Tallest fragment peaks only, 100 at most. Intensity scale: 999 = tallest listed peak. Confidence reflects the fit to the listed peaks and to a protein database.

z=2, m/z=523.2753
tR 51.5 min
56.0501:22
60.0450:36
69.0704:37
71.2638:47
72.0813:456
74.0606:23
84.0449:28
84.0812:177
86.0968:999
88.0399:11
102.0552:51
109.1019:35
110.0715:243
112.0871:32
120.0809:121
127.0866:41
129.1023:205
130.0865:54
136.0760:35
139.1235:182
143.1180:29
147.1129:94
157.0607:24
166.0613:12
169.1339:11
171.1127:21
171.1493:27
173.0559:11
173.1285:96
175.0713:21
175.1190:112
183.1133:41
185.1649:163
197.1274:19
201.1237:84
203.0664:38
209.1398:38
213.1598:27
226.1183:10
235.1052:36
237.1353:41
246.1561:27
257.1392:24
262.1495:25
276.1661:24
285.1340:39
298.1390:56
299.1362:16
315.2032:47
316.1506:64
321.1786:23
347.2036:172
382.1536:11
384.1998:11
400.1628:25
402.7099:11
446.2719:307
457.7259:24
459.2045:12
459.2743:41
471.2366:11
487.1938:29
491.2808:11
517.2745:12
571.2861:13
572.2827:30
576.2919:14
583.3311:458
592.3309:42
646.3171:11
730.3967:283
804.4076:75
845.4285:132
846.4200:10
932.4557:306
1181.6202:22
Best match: ISDFHVATR (confidence 0.99)
PTMs: none | Elemental formula: C46H72N14O14 | Calculated monoisotopic mass: 1044.5352 Da | Source protein: Beta-galactosidase (lacZ, P00722) | Residues: 223-231 | Species: Escherichia coli | Observed mass: 1044.536 Da
Annotated peaks: 60.0450 imm S, 72.0813 imm V, 74.0606 imm T, 86.0968 imm L/I, 88.0399 imm D, 110.0715 imm H, 112.0871 imm R-NH3, 120.0809 imm F, 143.1180 int(VA-CO), 171.1127 int(VA), 173.1285 a2, 175.0713 int(SD-CO), 175.1190 y1, 183.1133 b2-H2O, 201.1237 b2, 203.0664 int(SD), 209.1398 int(HV-CO), 237.1353 int(HV), 257.1392 int(FH-CO), 276.1661 y2, 285.1340 int(FH), 298.1390 b3-H2O, 316.1506 b3, 347.2036 y3, 384.1998 int(FHV), 400.1628 int(DFH), 446.2719 y4, 457.7259 y8-H2O^2, 487.1938 int(SDFH), 583.3311 y5, 730.3967 y6, 845.4285 y7, 932.4557 y8

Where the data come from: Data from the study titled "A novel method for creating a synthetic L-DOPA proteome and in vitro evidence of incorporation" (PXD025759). Material from Homo sapiens was analysed. Experimental condition: strain: SH-SY5Y; material: cell lysate tryptic digest (pooled, untreated cells); treatment: tyrosinase conversion; dose: tyrosinase:peptide 2:1. The enzyme used for digestion was trypsin. What were the spectra measured on? Q Exactive.